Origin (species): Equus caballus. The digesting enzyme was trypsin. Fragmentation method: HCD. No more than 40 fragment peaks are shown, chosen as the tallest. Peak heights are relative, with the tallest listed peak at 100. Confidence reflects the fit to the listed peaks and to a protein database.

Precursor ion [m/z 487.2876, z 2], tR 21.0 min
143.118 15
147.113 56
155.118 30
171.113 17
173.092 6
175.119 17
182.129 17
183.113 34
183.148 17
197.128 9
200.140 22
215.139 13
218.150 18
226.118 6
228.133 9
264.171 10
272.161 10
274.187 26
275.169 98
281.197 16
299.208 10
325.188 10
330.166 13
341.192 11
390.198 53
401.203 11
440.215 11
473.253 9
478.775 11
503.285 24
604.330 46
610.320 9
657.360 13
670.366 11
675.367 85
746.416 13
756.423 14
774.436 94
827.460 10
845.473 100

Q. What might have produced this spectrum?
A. KAVATLDGAK [99%]

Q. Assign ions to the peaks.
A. 147.113 (y1); 218.150 (y2); 275.169 (y3); 390.198 (y4); 503.285 (y5); 604.330 (y6); 675.367 (y7); 774.436 (y8); 845.473 (y9); 200.140 (b2); 299.208 (b3); 756.423 (b8); 827.460 (b9); 657.360 (y7-H2O); 182.129 (b2-H2O); 183.113 (b2-NH3); 281.197 (b3-H2O); 478.775 (precursor-NH3++); 143.118 (internal-AV-CO); 171.113 (internal-AV); 173.092 (internal-AT); 197.128 (internal-TL-H2O); 215.139 (internal-TL); 272.161 (internal-VAT); 330.166 (internal-TLD); 401.203 (internal-ATLD)

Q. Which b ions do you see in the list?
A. b2, b3, b8 and b9.

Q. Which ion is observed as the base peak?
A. m/z 845.473 is assigned as y9, that is, the last 9 residues (AVATLDGAK), charge 1+.